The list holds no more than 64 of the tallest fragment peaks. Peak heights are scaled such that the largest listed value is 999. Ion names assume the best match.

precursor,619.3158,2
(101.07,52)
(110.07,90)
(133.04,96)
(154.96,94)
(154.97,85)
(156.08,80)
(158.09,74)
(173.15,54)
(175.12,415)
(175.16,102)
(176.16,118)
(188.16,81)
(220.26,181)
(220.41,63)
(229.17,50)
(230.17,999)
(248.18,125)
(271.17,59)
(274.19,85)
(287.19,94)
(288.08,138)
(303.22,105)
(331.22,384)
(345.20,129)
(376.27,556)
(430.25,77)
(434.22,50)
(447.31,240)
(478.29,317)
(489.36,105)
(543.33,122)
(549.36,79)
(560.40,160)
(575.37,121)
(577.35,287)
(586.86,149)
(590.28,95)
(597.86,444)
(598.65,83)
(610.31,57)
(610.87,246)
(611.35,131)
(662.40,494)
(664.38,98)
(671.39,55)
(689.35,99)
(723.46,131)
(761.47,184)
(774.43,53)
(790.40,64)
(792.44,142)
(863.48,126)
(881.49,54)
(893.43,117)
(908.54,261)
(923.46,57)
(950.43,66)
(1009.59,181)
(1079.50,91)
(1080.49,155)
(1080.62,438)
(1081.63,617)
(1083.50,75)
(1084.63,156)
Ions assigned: y_1 = 175.12, y_7 = 893.43, b_1 = 345.20, b_3 = 590.28, b_4 = 689.35, b_5 = 790.40, b_6 = 950.43, y_1-NH3 = 158.09, y_2-NH3 = 271.17, parent-H2O(2+) = 610.31, imm C(cam) = 133.04, tag ion = 230.17
Best hit: (tmt)-DNMVTC(cam)LR
Certainty: 80%
Observed mass: 1236.617 Da

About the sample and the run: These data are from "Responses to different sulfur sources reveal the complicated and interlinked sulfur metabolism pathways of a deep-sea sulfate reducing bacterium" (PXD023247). The sample material stems from Oceanidesulfovibrio marinus. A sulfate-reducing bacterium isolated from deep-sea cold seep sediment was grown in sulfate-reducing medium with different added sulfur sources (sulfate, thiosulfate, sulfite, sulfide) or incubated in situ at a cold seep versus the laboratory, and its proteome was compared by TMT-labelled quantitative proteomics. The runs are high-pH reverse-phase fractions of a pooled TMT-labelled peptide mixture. Recorded for this sample: run type: fraction series; strain: CS1; material: cells. For digestion, trypsin was used. The peptide ions were fragmented by HCD; the mass spectrometer was Q Exactive Plus.